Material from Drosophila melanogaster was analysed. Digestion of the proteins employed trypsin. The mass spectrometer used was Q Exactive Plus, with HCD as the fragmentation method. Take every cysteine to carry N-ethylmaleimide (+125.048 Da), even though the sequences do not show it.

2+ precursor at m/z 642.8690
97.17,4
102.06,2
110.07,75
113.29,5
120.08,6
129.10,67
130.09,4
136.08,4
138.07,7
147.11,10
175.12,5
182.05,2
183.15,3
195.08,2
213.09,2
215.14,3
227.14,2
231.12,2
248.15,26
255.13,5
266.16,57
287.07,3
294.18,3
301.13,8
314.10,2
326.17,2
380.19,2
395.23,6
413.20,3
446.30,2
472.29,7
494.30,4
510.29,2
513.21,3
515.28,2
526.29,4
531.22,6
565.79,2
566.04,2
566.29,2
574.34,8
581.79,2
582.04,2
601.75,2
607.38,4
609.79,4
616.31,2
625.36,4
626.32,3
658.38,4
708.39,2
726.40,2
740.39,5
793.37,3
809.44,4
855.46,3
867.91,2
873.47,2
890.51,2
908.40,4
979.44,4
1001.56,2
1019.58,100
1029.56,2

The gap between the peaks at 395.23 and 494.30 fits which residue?
The peaks are 99.07 apart, matching valine (V) with residue mass 99.07.

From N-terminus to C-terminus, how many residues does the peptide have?
The peptide is 11 residues long.

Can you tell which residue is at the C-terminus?
Lysine (K)

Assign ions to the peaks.
110.07: imm H; 120.08: imm F; 129.10: y1-H2O+; 130.09: y1-NH3+; 147.11: y1+; 248.15: b2-H2O+; 266.16: b2+; 294.18: y2+; 395.23: y3+; 413.20: int(PISD); 494.30: y4+; 510.29: y9++; 526.29: int(PISDI); 574.34: y10++; 607.38: y5+; 625.36: int(PISDIV); 809.44: y7+; 890.51: b8+; 1001.56: y9-H2O+; 1019.58: y9+

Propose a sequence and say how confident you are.
HKPISDIVTFK
Assignment confidence: 99%

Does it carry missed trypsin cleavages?
No missed cleavages.

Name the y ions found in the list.
y1, y2, y3, y4, y5, y7, y9 and y10.

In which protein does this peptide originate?
Insulin-degrading enzyme (Ide, P22817), residues 956 to 966.